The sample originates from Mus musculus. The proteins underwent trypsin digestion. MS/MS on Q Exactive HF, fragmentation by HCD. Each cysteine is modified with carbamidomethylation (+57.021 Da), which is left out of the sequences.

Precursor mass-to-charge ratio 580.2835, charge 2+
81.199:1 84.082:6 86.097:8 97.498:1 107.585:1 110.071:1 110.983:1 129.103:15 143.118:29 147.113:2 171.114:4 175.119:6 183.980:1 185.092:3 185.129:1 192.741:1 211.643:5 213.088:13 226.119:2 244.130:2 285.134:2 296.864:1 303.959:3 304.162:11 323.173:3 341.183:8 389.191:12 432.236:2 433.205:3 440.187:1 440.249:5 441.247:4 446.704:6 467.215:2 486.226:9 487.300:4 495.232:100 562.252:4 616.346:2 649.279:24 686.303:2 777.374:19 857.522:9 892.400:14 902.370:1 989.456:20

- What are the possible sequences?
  {"GLPDKSEEER": 0.99}

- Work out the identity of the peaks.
  175.119	y1
304.162	y2
433.205	y3
562.252	y4
649.279	y5
777.374	y6
389.191	y6++
892.400	y7
446.704	y7++
989.456	y8
495.232	y8++
171.114	b2
486.226	y8-H2O++
143.118	a2
185.092	int PD-CO
213.088	int PD
244.130	int DK
341.183	int PDK
686.303	int PDKSEE
84.082	imm K-NH3
86.097	imm L/I